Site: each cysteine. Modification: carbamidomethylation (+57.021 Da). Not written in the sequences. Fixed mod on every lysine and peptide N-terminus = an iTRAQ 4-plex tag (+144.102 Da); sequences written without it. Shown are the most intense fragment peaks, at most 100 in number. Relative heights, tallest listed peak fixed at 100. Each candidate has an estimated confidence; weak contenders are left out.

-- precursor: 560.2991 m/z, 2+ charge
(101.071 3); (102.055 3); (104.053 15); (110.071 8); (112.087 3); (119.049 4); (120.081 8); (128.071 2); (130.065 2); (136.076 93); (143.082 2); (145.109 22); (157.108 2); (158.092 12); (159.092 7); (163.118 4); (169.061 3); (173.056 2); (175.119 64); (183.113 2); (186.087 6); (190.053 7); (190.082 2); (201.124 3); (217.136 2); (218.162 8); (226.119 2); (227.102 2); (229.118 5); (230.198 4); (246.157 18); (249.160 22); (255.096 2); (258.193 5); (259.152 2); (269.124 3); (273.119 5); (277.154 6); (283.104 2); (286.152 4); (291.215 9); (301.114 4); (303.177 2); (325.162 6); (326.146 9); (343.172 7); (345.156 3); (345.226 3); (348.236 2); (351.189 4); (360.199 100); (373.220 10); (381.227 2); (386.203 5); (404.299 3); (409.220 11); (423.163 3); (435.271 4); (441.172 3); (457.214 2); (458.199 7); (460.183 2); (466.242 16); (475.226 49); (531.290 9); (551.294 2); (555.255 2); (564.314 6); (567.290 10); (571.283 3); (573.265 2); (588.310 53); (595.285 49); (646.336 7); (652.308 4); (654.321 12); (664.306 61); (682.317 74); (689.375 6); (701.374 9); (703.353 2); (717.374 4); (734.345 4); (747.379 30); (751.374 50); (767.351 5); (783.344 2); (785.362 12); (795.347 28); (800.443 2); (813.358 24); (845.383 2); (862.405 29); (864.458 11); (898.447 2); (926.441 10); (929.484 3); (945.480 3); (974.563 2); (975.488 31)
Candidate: IDTGWLDR
Match confidence: 0.99
Modified residues: only the fixed ones; Bond coverage: 6 of 7; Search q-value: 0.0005; From protein: Acetyl-CoA carboxylase 1 (Acaca, Q5SWU9); Taxon: Mus musculus; Observed mass: 1118.584 Da
Annotation:
112.087: Imm-R-NH3
145.109: whole tag
157.108: y1-H2O
158.092: y1-NH3
159.092: Imm-W
175.119: y1
230.198: a1
258.193: b1
273.119: y2-NH3
286.152: y4-H2O(2+)
345.226: a2
373.220: b2
386.203: y3-NH3
531.290: b4
551.294: prec-H2O(2+)
646.336: y5
689.375: a5
717.374: b5
747.379: y6
845.383: y7-NH3
862.405: y7
945.480: b7

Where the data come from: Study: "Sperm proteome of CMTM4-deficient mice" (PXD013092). The sample was sourced from Mus musculus. Protein cleavage by trypsin. Source instrument: Q Exactive.